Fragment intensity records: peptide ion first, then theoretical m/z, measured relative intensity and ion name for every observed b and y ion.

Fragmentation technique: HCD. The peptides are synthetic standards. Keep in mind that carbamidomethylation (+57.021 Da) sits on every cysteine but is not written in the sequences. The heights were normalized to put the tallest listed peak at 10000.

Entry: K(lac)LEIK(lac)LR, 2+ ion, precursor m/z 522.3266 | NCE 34
175.119, 1445 y1
288.203, 626 y2
314.207, 1323 b2
443.250, 1387 b3
488.319, 1492 y3
556.334, 134 b4
601.403, 2639 y4
730.446, 10000 y5
843.530, 4036 y6

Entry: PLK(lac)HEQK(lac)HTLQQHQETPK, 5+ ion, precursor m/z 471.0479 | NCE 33
147.113, 6187 y1
211.144, 1753 b2
244.166, 10000 y2
274.663, 3892 b4²⁺
339.184, 909 b5²⁺
345.213, 1881 y3
370.190, 1655 y6²⁺
370.196, 1655 y9³⁺
381.537, 2255 b8³⁺
411.260, 1160 b3
452.914, 734 b10³⁺
474.256, 1466 y4
498.249, 1797 y8²⁺
548.319, 1322 b4
554.791, 1199 y9²⁺
571.801, 2581 b8²⁺
602.314, 3516 y5
622.325, 2067 b9²⁺
669.673, 1224 b15³⁺
678.867, 1443 b10²⁺
739.373, 1237 y6
742.896, 955 b11²⁺
806.926, 1647 b12²⁺
867.432, 1025 y7
1005.536, 1125 b7

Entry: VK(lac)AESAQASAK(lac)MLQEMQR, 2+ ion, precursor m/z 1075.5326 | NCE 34
175.119, 7070 y1
300.192, 9131 b2
371.229, 5684 b3
434.218, 3601 y3
563.261, 4692 y4
658.341, 1437 b6
691.319, 2966 y5
804.403, 3608 y6
857.436, 1458 b8
935.444, 4204 y7
1135.560, 4568 y8
1206.597, 5312 y9
1293.629, 10000 y10
1364.666, 8096 y11
1492.725, 3269 y12
1563.762, 4124 y13
1650.794, 4690 y14
1850.874, 2874 y16

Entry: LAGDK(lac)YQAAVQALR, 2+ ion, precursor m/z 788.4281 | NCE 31
175.119, 6968 y1
185.128, 10000 b2
242.150, 638 b3
288.203, 868 y2
359.240, 416 y3
460.230, 151 b8²⁺
487.299, 505 y4
510.285, 100 y9²⁺
586.367, 211 y5
657.404, 789 y6
720.356, 201 b6
728.441, 1757 y7
848.415, 525 b7
856.500, 1710 y8
919.452, 485 b8
990.489, 213 b9
1019.563, 2681 y9
1219.679, 537 y10
1391.728, 488 y12
1462.765, 131 y13

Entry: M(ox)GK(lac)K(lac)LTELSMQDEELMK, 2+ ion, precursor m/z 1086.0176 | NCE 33
147.113, 2520 y1
391.237, 1564 y3
405.180, 10000 b3
520.280, 1119 y4
605.296, 3052 b4
649.323, 1492 y5
764.349, 1302 y6
1023.449, 1244 y8
1110.481, 2378 y9
1223.565, 1249 y10
1352.607, 1187 y11
1453.655, 1968 y12

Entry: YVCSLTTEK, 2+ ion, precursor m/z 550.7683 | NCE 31
147.113, 2062 y1
263.139, 2317 b2
276.155, 629 y2
377.203, 1616 y3
419.702, 1027 y7²⁺
423.170, 277 b3
469.237, 373 y8²⁺
478.251, 2211 y4
591.335, 779 y5
678.367, 2163 y6
838.398, 10000 y7
937.466, 1407 y8
954.424, 53 b8

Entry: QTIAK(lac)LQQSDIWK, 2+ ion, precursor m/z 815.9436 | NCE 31
147.113, 7998 y1
230.114, 7334 b2
333.192, 5762 y2
343.198, 3538 b3
414.235, 5923 b4
428.250, 339 b7²⁺
446.276, 3379 y3
561.303, 1592 y4
593.309, 242 b10²⁺
609.330, 1968 y9²⁺
614.351, 1460 b5
648.335, 4739 y5
701.390, 863 y11²⁺
727.435, 130 b6
776.394, 5146 y6
904.452, 5195 y7
1017.536, 10000 y8
1185.611, 788 b10
1217.652, 3623 y9
1288.690, 4170 y10
1298.695, 231 b11
1401.774, 4697 y11

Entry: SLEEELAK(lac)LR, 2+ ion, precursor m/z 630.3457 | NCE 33
175.119, 3174 y1
201.123, 885 b2
288.203, 399 y2
330.166, 2629 b3
530.288, 196 y8²⁺
559.356, 7690 y4
672.440, 9106 y5
801.483, 10000 y6